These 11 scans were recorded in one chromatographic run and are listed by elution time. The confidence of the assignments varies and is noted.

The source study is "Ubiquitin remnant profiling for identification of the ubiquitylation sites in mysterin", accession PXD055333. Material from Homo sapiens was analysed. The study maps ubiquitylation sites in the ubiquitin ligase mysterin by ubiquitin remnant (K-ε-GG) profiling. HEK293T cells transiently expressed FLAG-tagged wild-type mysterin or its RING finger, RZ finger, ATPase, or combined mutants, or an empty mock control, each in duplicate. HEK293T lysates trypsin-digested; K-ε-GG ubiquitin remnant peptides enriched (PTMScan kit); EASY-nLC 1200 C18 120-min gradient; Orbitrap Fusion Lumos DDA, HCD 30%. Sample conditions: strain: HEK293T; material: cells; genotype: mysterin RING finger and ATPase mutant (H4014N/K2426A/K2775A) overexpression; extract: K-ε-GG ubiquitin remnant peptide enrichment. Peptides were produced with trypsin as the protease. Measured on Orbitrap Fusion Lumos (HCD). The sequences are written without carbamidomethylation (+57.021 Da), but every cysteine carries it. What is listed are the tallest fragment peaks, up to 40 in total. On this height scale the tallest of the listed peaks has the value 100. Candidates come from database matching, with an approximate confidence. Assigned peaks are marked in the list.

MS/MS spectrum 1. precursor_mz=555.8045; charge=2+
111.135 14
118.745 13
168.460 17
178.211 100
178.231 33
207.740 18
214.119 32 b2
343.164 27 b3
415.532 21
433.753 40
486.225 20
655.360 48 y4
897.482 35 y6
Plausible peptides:
  VNELTK(gg)HR - 90%
Calculated mass: 1109.5942 Da; Bonds covered: 3 of 7; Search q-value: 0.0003; Source protein: Rabankyrin-5 (ANKFY1, Q9P2R3); Location: 932-939; Residues the ladder does not order: V1-N2, T5-R8

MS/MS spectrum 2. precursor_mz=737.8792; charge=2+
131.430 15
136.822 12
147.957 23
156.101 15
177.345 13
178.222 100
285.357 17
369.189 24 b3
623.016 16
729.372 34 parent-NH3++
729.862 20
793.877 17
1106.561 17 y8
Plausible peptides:
  RPDNTAFK(gg)QQR - 60%

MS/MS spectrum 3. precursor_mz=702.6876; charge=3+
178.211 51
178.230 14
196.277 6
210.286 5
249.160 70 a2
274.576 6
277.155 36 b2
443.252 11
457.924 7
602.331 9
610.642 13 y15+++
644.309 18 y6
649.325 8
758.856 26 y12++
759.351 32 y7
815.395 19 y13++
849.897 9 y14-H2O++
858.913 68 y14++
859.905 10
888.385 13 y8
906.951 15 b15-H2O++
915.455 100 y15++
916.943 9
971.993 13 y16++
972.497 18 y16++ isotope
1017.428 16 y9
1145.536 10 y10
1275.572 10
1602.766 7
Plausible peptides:
  YLLSLK(gg)EKEEDSSGHTR - 75%
  YLLSLKEK(gg)EEDSSGHTR - 25%
Localization is not certain.
Source protein: DNA mismatch repair protein Msh6 (MSH6, P52701); Location: 538-554

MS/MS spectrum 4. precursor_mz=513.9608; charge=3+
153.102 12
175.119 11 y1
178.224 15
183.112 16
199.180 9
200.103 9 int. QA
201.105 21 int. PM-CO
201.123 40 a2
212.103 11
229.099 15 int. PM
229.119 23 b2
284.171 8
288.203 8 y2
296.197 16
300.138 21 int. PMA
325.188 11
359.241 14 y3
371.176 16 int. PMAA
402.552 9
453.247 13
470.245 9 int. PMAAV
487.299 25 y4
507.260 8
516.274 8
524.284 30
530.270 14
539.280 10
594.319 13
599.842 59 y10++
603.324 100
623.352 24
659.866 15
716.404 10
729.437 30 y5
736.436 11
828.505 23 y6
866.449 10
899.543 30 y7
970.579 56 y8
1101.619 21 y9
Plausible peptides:
  EVIPMAAVK(gg)QALR - 99%
Calculated mass: 1538.8603 Da; Bonds covered: 11 of 12; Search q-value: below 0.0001; Source protein: Bcl-2-like protein 1 (BCL2L1, Q07817); Location: 79-91; Residues the ladder does not order: E1-V2

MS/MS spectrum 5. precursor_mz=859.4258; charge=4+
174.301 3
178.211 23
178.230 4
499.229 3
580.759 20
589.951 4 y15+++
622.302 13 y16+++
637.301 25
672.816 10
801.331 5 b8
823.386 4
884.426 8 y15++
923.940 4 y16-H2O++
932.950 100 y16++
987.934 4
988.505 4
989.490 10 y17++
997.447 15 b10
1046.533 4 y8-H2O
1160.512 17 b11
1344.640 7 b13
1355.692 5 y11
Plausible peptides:
  SPEEGAETPVYLALLPPDAEGPHGQFVSEK(gg)R - 85%
Calculated mass: 3433.6790 Da; Bonds covered: 8 of 30; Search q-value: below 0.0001; Source protein: Carbonyl reductase [NADPH] 1 (CBR1, P16152); Location: 243-273; Residues the ladder does not order: S1-T8, P9-V10, L12-A13, P17-E20, G21-R31

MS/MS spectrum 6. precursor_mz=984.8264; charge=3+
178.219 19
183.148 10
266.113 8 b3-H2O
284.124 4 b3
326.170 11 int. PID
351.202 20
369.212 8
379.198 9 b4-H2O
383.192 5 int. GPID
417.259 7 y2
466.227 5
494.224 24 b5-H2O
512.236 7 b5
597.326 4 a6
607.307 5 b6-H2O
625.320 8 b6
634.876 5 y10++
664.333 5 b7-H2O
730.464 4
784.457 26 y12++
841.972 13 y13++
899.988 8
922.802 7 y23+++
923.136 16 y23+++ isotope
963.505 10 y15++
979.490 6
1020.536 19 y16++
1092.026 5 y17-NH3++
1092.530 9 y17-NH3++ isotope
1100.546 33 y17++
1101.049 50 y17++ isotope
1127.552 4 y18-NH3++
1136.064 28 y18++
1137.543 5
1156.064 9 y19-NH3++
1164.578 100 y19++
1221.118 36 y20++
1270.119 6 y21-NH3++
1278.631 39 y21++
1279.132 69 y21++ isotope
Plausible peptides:
  EGPIDLGACNQDDWISAVRPVIEK(gg)R - 99%
Calculated mass: 2951.4560 Da; Bonds covered: 13 of 24; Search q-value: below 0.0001; Source protein: Ubiquitin carboxyl-terminal hydrolase isozyme L5 (UCHL5, Q9Y5K5); Location: 183-207; Residues the ladder does not order: E1-G2, Q11-D12, W14-I15, S16-E23, K24-R25

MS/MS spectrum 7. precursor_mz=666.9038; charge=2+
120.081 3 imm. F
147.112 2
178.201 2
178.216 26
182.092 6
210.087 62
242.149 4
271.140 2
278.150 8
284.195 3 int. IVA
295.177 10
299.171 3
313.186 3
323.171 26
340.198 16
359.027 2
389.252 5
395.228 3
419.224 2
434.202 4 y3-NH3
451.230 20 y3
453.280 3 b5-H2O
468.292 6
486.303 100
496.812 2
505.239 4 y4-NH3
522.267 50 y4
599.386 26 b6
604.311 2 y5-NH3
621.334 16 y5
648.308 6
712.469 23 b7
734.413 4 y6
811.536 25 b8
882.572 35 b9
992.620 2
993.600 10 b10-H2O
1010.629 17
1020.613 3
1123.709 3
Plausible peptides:
  AALKSKIVAEFR - 90%
Calculated mass: 1331.7925 Da; Bonds covered: 4 of 11; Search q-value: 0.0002; Source protein: Regulation of nuclear pre-mRNA domain-containing protein 2 (RPRD2, Q5VT52); Location: 178-189; Residues the ladder does not order: A1-K6, E10-R12

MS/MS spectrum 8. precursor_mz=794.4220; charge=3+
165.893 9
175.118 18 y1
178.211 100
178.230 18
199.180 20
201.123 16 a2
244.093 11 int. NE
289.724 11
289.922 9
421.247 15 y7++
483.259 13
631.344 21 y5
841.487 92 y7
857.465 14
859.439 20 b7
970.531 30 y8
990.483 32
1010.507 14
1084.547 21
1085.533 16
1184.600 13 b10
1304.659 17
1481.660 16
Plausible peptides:
  DLSK(gg)VAMPVELNEPLNTLQR - 90%
Calculated mass: 2380.2420 Da; Bonds covered: 6 of 19; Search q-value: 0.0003; Source protein: Oxysterol-binding protein-related protein 3 (OSBPL3, Q9H4L5); Location: 539-558; Residues the ladder does not order: D1-M7, P8-E10, L11-N12, P14-L15, N16-Q19

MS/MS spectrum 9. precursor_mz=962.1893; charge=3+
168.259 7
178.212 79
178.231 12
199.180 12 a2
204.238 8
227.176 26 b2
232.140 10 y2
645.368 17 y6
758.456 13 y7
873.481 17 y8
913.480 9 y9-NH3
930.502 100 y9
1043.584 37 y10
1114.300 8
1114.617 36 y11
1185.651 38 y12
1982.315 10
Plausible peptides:
  ILLGEGPTNQK(gg)GYTLAALGDLAQTLGR - 90%
Calculated mass: 2883.5454 Da; Bonds covered: 9 of 26; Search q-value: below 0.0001; Source protein: Zinc finger HIT domain-containing protein 2 (ZNHIT2, Q9UHR6); Location: 293-319; Residues the ladder does not order: L3-L15, A22-L25, G26-R27

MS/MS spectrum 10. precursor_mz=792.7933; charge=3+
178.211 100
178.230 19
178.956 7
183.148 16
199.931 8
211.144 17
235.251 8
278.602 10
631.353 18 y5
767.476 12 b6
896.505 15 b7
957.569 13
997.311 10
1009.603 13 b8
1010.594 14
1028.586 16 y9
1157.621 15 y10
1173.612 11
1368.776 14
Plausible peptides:
  IK(gg)VVNVELPIEANLVWQLGK - 90%
Calculated mass: 2375.3577 Da; Bonds covered: 6 of 19; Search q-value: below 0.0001; Source protein: Heat shock protein 105 kDa (HSPH1, Q92598); Location: 589-608; Residues the ladder does not order: I1-V6, P9-I10, A12-V15, W16-K20

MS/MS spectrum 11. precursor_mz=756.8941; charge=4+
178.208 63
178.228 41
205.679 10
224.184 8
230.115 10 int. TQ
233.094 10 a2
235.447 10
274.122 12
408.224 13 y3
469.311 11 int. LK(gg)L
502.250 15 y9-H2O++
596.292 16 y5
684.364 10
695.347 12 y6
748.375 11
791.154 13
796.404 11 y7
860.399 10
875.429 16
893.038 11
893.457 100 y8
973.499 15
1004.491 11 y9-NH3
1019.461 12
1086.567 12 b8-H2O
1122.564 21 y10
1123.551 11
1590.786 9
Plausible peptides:
  EMLK(gg)LLDFGSLSNLQVTQPTVGMNFK - 60%